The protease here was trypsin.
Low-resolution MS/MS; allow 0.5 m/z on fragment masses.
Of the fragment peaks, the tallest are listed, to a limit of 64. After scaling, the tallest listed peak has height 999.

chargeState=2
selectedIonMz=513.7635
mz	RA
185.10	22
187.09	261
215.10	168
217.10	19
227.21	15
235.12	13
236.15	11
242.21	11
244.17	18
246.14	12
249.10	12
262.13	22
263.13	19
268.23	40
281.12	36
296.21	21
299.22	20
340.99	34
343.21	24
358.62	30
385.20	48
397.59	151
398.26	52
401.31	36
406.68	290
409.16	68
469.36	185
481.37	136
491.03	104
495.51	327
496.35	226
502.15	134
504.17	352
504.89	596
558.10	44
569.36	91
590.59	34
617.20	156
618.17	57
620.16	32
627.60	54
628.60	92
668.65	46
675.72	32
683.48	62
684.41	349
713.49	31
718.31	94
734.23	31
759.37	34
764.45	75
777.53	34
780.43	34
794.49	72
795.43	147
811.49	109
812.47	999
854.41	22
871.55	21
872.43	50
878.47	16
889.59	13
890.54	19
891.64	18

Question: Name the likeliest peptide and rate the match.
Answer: TLQDGDEIK[Label:13C(6)15N(2)], probability 99%

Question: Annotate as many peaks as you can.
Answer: 187.09 (a2); 215.10 (b2); 268.23 (y2); 343.21 (b3); 406.68 (y7(2+)); 504.89 (precursor-H2O(2+)); 569.36 (y5); 684.41 (y6); 759.37 (b7); 794.49 (y7-H2O); 795.43 (y7-NH3); 812.47 (y7); 854.41 (b8-H2O); 872.43 (b8)

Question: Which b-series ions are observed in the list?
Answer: b2, b3, b7 and b8.